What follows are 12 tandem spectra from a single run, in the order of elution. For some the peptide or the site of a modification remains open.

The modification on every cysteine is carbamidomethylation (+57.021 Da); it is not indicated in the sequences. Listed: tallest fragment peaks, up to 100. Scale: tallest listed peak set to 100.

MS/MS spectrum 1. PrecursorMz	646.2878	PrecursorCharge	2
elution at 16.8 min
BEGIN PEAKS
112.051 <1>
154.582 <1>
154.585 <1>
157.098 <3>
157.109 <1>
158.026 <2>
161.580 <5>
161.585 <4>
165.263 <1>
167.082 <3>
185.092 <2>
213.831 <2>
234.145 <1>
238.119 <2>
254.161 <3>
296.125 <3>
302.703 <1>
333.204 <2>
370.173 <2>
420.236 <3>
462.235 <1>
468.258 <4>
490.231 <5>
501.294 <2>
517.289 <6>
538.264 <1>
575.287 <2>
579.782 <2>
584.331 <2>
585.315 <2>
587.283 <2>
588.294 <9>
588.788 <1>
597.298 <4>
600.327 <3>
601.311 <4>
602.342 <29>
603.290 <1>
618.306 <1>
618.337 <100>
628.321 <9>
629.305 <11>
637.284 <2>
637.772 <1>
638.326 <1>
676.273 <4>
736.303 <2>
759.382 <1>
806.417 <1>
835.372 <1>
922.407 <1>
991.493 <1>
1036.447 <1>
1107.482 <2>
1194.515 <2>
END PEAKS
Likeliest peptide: PSANSVTS(+79.97)PHSK (80%); or PSANSVT(+79.97)SPHSK (10%)
Positional isomers that this scan does not fully resolve.
Species: Homo sapiens
Precursor neutral mass: 1290.561 Da
Peaks accounted for (best match): a2 at 157.098; b2-H2O at 167.082; b2 at 185.092; y2 at 234.145; b3-H2O at 238.119; b4 at 370.173; y4 at 468.258; b6-H2O at 538.264; precursor-H3PO4++ at 597.298; precursor-H2O++ at 637.284; precursor-NH3++ at 637.772; y6-H3PO4 at 638.326; y6 at 736.303; y7 at 835.372; y8 at 922.407; y9 at 1036.447; y10 at 1107.482; y11 at 1194.515

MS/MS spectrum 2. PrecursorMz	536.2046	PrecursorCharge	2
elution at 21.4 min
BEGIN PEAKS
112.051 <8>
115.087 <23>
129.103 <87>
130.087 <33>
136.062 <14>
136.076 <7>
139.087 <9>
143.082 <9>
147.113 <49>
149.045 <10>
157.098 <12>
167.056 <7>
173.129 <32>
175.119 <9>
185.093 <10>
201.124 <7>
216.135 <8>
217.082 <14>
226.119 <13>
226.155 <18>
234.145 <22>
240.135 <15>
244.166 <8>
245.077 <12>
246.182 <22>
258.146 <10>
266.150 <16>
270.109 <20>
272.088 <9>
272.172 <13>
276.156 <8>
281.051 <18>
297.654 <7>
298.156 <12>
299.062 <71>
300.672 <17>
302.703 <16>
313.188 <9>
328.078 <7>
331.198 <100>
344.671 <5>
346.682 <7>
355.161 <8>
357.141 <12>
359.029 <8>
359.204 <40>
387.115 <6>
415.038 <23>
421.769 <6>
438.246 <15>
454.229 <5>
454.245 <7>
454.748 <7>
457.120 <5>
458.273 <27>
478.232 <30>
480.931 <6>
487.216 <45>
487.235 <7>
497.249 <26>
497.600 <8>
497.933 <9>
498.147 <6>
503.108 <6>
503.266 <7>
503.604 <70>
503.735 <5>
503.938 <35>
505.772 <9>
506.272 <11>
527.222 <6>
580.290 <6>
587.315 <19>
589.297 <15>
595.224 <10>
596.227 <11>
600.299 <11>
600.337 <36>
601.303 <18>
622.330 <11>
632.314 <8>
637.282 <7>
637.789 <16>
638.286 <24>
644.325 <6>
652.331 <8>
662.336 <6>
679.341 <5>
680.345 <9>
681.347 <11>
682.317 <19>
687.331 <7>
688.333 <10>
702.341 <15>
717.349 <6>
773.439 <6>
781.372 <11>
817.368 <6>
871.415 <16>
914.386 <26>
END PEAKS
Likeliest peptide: SS(+79.97)DDEVSPR (45%); or S(+79.97)SDDEVSPR (45%)
Positional isomers that this scan does not fully resolve.
Species: Homo sapiens
Precursor neutral mass: 1070.395 Da
Peaks accounted for (best match): y1 at 175.119; b3-H3PO4 at 272.088; y2 at 272.172; y3 at 359.204; b4-H3PO4 at 387.115; y4 at 458.273; precursor-H3PO4++ at 487.216; y5 at 587.315; y6 at 702.341; y7 at 817.368

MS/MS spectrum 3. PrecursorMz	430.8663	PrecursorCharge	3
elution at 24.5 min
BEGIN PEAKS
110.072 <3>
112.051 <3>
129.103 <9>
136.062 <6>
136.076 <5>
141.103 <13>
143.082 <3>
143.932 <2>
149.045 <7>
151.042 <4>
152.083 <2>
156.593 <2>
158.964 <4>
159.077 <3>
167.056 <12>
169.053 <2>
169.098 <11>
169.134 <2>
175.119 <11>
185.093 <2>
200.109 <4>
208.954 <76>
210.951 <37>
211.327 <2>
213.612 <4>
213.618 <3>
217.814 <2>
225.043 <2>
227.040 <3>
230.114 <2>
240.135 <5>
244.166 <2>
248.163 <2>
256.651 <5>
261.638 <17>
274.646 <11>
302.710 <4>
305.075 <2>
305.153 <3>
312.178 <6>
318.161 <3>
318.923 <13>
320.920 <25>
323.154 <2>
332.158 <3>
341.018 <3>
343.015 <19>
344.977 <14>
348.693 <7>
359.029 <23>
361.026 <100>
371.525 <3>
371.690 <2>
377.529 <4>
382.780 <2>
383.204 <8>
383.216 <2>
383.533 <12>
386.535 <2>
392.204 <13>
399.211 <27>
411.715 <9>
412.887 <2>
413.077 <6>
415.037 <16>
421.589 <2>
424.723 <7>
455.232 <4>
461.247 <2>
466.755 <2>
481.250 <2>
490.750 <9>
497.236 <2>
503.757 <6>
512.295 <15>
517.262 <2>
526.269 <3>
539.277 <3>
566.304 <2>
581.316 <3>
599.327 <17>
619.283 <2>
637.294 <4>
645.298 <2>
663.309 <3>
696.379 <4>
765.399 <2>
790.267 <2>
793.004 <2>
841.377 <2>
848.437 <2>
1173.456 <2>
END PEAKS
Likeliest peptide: PAASTS(+79.97)PSLSHR (75%); or PAAS(+79.97)TSPSLSHR (20%)
Positional isomers that this scan does not fully resolve.
Species: Homo sapiens
Precursor neutral mass: 1289.577 Da
Peaks accounted for (best match): imm H at 110.072; a2 at 141.103; y2++ at 156.593; b2 at 169.098; y1 at 175.119; y3++ at 200.109; b3 at 240.135; y4++ at 256.651; y2 at 312.178; y6++ at 348.693; y7-H3PO4++ at 383.204; y3 at 399.211; b6-H3PO4 at 497.236; y4 at 512.295; y5-H2O at 581.316; y5 at 599.327; y6 at 696.379; y7-H3PO4 at 765.399

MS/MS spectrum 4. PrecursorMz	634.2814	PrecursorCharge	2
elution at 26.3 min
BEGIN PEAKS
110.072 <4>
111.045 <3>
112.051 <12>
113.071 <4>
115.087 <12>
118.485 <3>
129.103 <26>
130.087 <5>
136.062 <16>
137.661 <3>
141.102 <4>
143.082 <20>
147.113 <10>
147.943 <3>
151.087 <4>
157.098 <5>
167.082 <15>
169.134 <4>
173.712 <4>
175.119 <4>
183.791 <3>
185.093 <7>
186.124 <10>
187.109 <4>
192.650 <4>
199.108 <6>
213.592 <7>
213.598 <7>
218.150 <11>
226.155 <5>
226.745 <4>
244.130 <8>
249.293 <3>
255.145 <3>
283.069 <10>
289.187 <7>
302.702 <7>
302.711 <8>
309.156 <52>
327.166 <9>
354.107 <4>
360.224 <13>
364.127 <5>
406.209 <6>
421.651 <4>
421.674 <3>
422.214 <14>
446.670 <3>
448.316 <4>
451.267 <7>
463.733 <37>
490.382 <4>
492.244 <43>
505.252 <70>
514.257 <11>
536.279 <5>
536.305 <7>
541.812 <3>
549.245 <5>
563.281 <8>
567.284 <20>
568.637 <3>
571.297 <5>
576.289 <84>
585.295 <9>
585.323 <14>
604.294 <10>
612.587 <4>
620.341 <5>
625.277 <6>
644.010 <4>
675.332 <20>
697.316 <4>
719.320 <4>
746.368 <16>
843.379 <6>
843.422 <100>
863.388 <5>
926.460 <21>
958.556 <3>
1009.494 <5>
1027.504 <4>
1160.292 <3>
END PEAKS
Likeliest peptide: AATT(+79.97)PAAEDAAAK (99%)
Theoretical neutral mass: 1266.5493 Da
Matched intensity: 39%
Species: Homo sapiens
Precursor neutral mass: 1266.548 Da
Stretches of unproven order: E8-D9
Peaks accounted for: a2 at 115.087; y1-H2O at 129.103; y1-NH3 at 130.087; b2 at 143.082; y1 at 147.113; y2 at 218.150; b3 at 244.130; y3 at 289.187; b4-H3PO4 at 327.166; internal ATT(+79.97) at 354.107; y4 at 360.224; y9++ at 422.214; y10-H3PO4++ at 463.733; y11-H3PO4++ at 514.257; precursor-H3PO4++ at 585.295; y6 at 604.294; precursor-H2O++ at 625.277; y7 at 675.332; y8 at 746.368; y9 at 843.422; y10-H3PO4 at 926.460; y11-H3PO4 at 1027.504

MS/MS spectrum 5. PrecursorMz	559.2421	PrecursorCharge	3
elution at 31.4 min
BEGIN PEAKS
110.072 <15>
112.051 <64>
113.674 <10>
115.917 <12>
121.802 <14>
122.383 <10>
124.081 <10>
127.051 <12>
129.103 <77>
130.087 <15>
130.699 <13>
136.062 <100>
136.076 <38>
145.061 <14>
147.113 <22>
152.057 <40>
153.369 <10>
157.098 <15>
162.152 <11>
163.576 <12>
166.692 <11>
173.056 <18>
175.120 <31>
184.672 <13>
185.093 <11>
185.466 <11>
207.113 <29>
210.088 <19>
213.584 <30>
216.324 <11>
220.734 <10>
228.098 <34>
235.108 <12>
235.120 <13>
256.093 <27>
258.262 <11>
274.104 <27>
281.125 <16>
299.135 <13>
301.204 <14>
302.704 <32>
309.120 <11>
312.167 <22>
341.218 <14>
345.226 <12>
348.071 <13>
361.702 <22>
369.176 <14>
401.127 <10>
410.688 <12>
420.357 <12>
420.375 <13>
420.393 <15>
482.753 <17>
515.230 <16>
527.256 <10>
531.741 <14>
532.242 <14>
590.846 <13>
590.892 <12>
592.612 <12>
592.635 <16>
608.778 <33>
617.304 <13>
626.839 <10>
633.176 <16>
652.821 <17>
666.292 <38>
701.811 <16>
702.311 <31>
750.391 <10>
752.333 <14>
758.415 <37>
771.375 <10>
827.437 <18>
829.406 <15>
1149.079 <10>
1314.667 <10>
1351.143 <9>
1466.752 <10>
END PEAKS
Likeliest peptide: N(+0.98)GTADGPHS(+79.97)PTSQVAR (90%)
Theoretical neutral mass: 1674.6999 Da
Matched intensity: 27%
Species: Homo sapiens
Precursor neutral mass: 1674.704 Da
Stretches of unproven order: N1-G2, G6-P7, H8-S9, P10-Q13, V14-A15
Peaks accounted for: imm H at 110.072; a2 at 145.061; b2 at 173.056; y1 at 175.120; b3-H2O at 256.093; b3 at 274.104; y3 at 345.226; y9-H3PO4++ at 482.753; y9++ at 531.741; y9++ M+1 at 532.242; y11++ at 608.778; y12-H3PO4++ at 617.304; y13-H3PO4++ at 652.821; y12++ at 666.292; y13++ at 701.811; b15-H3PO4++ at 702.311; y14++ at 752.333; y7 at 758.415; y8-H3PO4 at 827.437

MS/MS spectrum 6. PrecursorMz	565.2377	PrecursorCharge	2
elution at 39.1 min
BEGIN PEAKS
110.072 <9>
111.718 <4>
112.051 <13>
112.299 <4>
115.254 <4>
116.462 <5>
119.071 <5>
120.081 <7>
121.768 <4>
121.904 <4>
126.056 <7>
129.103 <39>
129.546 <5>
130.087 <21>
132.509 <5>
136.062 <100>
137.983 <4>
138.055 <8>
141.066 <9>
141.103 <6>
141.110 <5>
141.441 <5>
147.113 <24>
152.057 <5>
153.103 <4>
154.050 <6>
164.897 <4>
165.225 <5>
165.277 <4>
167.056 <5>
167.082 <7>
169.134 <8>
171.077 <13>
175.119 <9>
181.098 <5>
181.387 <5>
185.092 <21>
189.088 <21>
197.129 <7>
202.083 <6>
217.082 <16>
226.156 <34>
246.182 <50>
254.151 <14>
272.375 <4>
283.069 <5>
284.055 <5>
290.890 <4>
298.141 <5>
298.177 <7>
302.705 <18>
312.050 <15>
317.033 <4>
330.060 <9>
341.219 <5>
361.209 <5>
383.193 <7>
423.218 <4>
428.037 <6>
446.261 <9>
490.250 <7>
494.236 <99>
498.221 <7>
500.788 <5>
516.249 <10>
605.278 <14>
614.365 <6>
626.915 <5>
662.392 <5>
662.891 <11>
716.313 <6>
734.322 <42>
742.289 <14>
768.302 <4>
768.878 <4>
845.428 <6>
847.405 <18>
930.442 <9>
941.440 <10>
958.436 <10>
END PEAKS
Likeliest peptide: TT(+79.97)IEDEDVK (55%); or T(+79.97)TIEDEDVK (40%)
Positional isomers that this scan does not fully resolve.
Species: Homo sapiens
Precursor neutral mass: 1128.461 Da
Peaks accounted for (best match): y1-H2O at 129.103; y1-NH3 at 130.087; y1 at 147.113; b2-H3PO4 at 185.092; y2 at 246.182; b2 at 283.069; b3-H3PO4 at 298.177; y3 at 361.209; y4 at 490.250; precursor-H3PO4++ at 516.249; y5 at 605.278; y6-H2O at 716.313; y6 at 734.322; y7 at 847.405; y8-H3PO4 at 930.442

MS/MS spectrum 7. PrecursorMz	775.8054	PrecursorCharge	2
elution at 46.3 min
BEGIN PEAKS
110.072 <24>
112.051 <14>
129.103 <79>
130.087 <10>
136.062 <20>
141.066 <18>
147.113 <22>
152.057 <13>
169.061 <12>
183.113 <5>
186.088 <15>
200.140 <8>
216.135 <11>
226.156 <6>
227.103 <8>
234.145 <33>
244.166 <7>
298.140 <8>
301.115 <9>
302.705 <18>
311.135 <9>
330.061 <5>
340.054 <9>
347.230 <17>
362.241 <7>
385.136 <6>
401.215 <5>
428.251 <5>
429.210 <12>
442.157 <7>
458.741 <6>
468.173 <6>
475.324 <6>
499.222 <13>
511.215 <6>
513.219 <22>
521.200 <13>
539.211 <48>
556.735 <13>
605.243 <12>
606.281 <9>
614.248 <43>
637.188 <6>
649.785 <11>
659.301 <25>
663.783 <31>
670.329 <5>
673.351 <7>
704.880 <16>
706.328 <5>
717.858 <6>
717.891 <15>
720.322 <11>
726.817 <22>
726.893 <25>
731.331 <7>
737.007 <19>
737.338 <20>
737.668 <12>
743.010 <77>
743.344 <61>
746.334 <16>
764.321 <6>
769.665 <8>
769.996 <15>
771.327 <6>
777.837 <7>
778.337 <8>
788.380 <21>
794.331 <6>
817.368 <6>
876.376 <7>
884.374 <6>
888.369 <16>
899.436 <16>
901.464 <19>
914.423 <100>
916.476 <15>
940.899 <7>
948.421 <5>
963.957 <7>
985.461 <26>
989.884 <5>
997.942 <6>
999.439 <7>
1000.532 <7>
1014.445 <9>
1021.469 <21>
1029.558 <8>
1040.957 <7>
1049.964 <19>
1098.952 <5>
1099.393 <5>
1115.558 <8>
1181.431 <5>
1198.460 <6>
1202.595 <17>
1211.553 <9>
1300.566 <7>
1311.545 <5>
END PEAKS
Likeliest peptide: DGS(+79.97)PEAPASPEREE (90%)
Theoretical neutral mass: 1549.5934 Da
Matched intensity: 20%
Species: Homo sapiens
Precursor neutral mass: 1549.596 Da
Stretches of unproven order: D1-S3, P4-E5, P10-E14
Peaks accounted for: b3 at 340.054; b5-H3PO4 at 468.173; b6-H3PO4 at 539.211; y11++ at 606.281; b6 at 637.188; y5 at 659.301; precursor-H3PO4++ at 726.817; y6 at 746.334; b9-H3PO4 at 794.331; y7 at 817.368; y8 at 914.423; y9 at 985.461; y11 at 1211.553

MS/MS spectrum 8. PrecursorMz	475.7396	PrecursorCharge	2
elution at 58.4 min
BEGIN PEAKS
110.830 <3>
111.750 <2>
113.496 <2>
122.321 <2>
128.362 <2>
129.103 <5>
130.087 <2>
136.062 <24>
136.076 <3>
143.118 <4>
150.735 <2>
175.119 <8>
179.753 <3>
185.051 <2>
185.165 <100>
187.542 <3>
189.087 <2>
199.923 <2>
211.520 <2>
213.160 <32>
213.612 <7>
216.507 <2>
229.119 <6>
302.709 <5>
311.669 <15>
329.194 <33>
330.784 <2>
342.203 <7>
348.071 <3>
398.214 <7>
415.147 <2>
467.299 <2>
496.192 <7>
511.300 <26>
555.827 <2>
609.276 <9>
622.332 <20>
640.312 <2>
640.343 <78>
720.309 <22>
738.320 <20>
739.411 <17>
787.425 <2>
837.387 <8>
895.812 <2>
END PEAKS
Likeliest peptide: LVELS(+79.97)PGR (99%)
Theoretical neutral mass: 949.4634 Da
Matched intensity: 74%
Species: Homo sapiens
Precursor neutral mass: 949.465 Da
Stretches of unproven order: P6-G7
Peaks accounted for: y1 at 175.119; a2 at 185.165; b2 at 213.160; internal VE at 229.119; y3 at 329.194; b3 at 342.203; y4-H3PO4 at 398.214; y4 at 496.192; y5-H3PO4 at 511.300; y5 at 609.276; y6-H3PO4 at 640.343; y6-H2O at 720.309; y6 at 738.320; y7-H3PO4 at 739.411; y7 at 837.387

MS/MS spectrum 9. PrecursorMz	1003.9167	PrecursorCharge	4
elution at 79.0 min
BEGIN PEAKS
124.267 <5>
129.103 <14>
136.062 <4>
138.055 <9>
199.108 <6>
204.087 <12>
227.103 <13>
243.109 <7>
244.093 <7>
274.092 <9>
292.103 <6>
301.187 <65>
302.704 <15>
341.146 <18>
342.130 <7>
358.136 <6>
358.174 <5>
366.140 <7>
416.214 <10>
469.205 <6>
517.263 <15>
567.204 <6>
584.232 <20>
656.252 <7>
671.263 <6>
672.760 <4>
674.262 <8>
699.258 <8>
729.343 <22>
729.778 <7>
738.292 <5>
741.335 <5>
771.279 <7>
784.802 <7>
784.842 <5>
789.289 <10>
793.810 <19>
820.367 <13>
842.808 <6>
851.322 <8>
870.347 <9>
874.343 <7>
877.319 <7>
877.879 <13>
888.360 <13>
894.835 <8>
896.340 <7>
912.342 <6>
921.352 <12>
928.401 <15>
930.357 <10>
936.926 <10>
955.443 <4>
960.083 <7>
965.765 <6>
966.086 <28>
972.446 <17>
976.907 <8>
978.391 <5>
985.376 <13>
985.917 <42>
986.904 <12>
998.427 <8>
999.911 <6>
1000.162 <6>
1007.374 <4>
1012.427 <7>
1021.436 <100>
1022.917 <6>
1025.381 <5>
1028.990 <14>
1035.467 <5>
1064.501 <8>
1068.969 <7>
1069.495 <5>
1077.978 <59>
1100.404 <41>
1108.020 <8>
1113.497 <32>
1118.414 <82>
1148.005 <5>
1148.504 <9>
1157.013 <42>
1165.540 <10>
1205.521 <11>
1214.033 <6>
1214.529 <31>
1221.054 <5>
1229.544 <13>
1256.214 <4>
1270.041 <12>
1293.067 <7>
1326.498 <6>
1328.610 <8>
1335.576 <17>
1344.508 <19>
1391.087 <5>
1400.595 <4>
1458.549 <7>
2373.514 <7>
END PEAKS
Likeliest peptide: EDEKGDDVDDPENQNS(+79.97)ALADTDASGGLTKESPDTN(+0.98)GPK (90%)
Theoretical neutral mass: 4011.6502 Da
Matched intensity: 45%
Species: Homo sapiens
Precursor neutral mass: 4011.638 Da
Stretches of unproven order: E1-D6, P11-E12, S16-S31, P32-D33, G36-K38
Peaks accounted for: y1-H2O at 129.103; internal PE-CO at 199.108; internal PE at 227.103; internal NQ at 243.109; internal EN at 244.093; y3 at 301.187; internal PEN at 341.146; internal DPE at 342.130; y4 at 416.214; internal PENQ at 469.205; y5 at 517.263; b6-H2O at 656.252; b12++ at 672.760; b6 at 674.262; y7 at 729.343; b13++ at 729.778; b7-H2O at 771.279; b14-H2O++ at 784.802; b7 at 789.289; b14++ at 793.810; b8-H2O at 870.347; b8 at 888.360; y19-H2O++ at 936.926; y28+++ at 965.765; y20-H2O++ at 972.446; b9-H2O at 985.376; y21-H2O++ at 1028.990; y22-H2O++ at 1064.501; b10-H2O at 1100.404; y23-H3PO4++ at 1108.020; b10 at 1118.414; y23-H2O++ at 1148.005; y23-NH3++ at 1148.504; y23++ at 1157.013; y24-NH3++ at 1205.521; y24++ at 1214.033; b12-H2O at 1326.498; b12 at 1344.508; y27-NH3++ at 1391.087; b13 at 1458.549

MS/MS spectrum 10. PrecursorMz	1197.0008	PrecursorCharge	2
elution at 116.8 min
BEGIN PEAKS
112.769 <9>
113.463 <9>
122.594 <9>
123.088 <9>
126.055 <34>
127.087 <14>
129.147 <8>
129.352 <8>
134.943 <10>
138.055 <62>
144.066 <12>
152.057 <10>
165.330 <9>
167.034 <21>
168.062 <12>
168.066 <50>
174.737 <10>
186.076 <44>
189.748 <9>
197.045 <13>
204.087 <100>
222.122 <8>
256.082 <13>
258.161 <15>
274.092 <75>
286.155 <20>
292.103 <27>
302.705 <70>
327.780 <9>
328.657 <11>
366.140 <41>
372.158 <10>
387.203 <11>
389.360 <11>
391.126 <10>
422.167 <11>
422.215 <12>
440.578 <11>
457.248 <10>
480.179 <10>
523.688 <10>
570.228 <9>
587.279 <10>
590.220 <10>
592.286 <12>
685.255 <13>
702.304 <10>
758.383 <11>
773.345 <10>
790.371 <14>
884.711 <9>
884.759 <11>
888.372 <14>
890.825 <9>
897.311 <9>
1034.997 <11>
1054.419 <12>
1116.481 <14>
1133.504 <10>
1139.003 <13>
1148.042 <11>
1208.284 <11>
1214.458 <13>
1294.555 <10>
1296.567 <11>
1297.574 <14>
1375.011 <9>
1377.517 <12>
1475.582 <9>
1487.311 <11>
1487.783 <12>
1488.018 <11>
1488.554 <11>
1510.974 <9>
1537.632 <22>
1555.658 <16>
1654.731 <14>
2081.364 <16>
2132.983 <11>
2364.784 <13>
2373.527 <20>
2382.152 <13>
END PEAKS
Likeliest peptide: VWTSGQVEEY(+79.97)DLDADDINSR via the M+1 peak (45%); or VWTS(+79.97)GQVEEYDLDADDINSR via the M+1 peak (25%); or VWTS(+79.97)GQ(+0.98)VEEYDLDADDINSR (5%); or none of these (25%)
Precursor neutral mass: 2391.987 Da (M+1 peak)
Peaks accounted for (best match): a2 at 258.161; b2 at 286.155; b3 at 387.203; y5-NH3 at 587.279; y6-NH3 at 702.304; b7 at 758.383; y7-NH3 at 773.345; y7 at 790.371; y8-NH3 at 888.372; y10-NH3 at 1116.481; y10 at 1133.504; y12-NH3 at 1488.554

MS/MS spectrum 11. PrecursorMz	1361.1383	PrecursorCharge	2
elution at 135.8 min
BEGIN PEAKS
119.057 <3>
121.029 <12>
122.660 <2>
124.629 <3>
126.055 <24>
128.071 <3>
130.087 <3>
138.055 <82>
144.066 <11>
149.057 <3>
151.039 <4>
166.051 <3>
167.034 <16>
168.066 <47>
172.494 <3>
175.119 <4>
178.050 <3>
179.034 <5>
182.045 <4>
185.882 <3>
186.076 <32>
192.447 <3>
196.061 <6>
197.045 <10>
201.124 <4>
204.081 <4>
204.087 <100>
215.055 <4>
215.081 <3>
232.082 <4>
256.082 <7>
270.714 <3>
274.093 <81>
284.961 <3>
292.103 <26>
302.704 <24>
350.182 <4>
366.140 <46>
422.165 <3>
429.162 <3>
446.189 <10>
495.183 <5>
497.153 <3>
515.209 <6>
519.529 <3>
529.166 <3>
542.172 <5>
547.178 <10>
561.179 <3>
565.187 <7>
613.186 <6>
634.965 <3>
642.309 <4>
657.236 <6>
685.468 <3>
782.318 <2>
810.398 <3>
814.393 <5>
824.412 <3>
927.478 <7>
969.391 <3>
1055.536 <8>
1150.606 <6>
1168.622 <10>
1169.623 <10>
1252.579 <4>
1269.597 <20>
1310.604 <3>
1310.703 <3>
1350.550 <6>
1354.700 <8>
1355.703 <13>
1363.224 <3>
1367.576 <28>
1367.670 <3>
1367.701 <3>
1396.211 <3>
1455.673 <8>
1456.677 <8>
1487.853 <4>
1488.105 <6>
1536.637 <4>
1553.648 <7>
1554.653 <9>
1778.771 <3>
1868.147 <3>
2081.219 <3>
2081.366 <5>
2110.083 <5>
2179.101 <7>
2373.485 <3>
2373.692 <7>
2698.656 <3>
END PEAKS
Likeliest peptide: VELSEQQLQLWPSDVDKLS(+79.97)PTDN (90%)
Theoretical neutral mass: 2720.2582 Da
Matched intensity: 21%
Species: Homo sapiens
Precursor neutral mass: 2720.262 Da
Stretches of unproven order: V1-Q7, P12-V15, D16-L18, P20-N23
Peaks accounted for: a2 at 201.124; y4-NH3 at 429.162; y4 at 446.189; y5-H3PO4 at 515.209; y5 at 613.186; b7 at 814.393; b8 at 927.478; y8 at 969.391; b9 at 1055.536; b10-H2O at 1150.606; b10 at 1168.622; b10 M+1 at 1169.623; y12-H3PO4 at 1269.597; y12-NH3 at 1350.550; b11 at 1354.700; b11 M+1 at 1355.703; y12 at 1367.576; y13-H3PO4 at 1455.673; y13-H3PO4 M+1 at 1456.677; y13-NH3 at 1536.637; y13 at 1553.648; y13 M+1 at 1554.653

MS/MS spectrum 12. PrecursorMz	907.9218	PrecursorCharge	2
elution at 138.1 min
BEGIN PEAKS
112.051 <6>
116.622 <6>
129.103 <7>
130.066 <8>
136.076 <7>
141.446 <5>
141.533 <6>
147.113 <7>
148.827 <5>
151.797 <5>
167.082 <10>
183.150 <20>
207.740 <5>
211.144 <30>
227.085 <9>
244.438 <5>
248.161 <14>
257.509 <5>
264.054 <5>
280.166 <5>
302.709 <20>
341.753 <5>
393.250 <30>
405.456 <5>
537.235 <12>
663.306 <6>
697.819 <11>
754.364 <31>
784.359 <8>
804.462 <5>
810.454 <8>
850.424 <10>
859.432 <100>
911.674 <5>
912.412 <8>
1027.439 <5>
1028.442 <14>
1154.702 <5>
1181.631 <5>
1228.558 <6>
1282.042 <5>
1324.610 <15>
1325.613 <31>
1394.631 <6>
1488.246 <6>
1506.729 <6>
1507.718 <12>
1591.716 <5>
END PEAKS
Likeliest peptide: PLLS(+79.97)PSIDDFLCETK (98%)
Theoretical neutral mass: 1813.8209 Da
Matched intensity: 28%
Species: Homo sapiens
Precursor neutral mass: 1813.829 Da
Stretches of unproven order: P1-L2, L3-S4, P5-I7, D9-L11, C12-E13
Peaks accounted for: y1-H2O at 129.103; y1 at 147.113; a2 at 183.150; b2 at 211.144; y2 at 248.161; b4-H3PO4 at 393.250; y4 at 537.235; y7 at 912.412; y8 at 1027.439; y11 at 1324.610; y13-H3PO4 at 1506.729

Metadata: Species: Homo sapiens. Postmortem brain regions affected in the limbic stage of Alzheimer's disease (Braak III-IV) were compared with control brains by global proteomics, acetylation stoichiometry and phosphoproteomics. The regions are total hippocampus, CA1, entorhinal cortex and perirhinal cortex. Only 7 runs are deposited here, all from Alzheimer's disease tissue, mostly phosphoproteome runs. The sample: material: brain tissue, hippocampal formation; clinical group: Alzheimer's disease (Braak stage III-IV); extract: Fe(III)-IMAC phosphopeptide enrichment. Peptides were generated by digestion with trypsin. Tandem mass spectra were obtained on Q Exactive HF by means of HCD fragmentation.